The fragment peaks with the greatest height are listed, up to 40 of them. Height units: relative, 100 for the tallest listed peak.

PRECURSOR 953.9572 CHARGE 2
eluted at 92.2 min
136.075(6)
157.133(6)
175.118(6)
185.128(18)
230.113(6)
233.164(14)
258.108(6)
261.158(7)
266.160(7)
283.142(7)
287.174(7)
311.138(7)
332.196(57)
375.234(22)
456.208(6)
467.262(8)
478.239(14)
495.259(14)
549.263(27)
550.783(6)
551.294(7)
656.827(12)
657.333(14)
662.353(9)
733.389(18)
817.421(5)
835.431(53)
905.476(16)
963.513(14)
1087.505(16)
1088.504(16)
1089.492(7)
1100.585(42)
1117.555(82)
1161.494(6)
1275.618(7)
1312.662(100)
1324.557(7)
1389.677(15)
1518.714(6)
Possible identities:
* LFQENGTPDTAALC(+57.02)LEK: fairly high, 90%
Modified residues: carbamidomethylation on C14; Chemical formula: C82H131N21O29S; Share of listed intensity explained: 29%; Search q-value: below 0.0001; Source protein: Gamma-soluble NSF attachment protein (MEDL_6358, A0A8S3QAW8); Protein's organism: Mytilus edulis
Matched peaks: 549.263 -> y4 | 662.353 -> y5 | 733.389 -> y6 | 905.476 -> y8 | 1117.555 -> y10 | 1275.618 -> y12 | 1389.677 -> y13 | 261.158 -> b2 | 1518.714 -> b14 | 233.164 -> a2 | 456.208 -> int PDTAA

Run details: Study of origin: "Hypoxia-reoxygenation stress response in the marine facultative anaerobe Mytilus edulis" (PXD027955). The sample is from Mytilus edulis. Recorded for this sample: material: digestive gland mitochondria; extract: phosphoprotein enrichment; treatment: normoxic control. Digested with trypsin. Note that the instrument was Q Exactive.